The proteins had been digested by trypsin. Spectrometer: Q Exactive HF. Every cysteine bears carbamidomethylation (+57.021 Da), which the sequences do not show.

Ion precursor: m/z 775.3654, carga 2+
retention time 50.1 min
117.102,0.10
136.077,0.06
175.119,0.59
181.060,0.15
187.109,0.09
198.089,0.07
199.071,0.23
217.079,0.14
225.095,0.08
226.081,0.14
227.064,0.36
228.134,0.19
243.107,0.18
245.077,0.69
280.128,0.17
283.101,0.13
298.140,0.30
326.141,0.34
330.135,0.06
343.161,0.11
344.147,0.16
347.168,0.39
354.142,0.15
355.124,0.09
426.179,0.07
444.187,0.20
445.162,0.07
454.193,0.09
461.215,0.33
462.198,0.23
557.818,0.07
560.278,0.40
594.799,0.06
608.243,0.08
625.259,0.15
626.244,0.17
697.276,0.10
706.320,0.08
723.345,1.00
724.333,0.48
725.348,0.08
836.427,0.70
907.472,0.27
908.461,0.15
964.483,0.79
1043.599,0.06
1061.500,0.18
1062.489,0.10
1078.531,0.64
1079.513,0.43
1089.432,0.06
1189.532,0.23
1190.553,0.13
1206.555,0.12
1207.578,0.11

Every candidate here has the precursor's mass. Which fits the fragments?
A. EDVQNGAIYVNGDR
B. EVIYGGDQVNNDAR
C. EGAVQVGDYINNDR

Selected: A, EDVQNGAIYVNGDR. Matched b and y ion counts: 11 for A, 2 for B and 1 for C.

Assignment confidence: 0.99
Assigned peaks:
* 723.345 = y6
* 964.483 = y9
* 836.427 = y7
* 245.077 = b2
* 1078.531 = y10
* 175.119 = y1
* 560.278 = y5
* 347.168 = y3
* 227.064 = b2-18
* 326.141 = b3-18
* 461.215 = y4
* 907.472 = y8
* 444.187 = y4-17
* 228.134 = VQ internal
* 1061.500 = y10-17
* 243.107 = QN internal
* 626.244 = b6-17
* 344.147 = b3
* 625.259 = b6-18
* 217.079 = a2
* 343.161 = DVQ internal
* 697.276 = b7-17
* 454.193 = b4-18
* 706.320 = y6-17
* 136.077 = immonium Y
* 594.799 = y11-18(2+)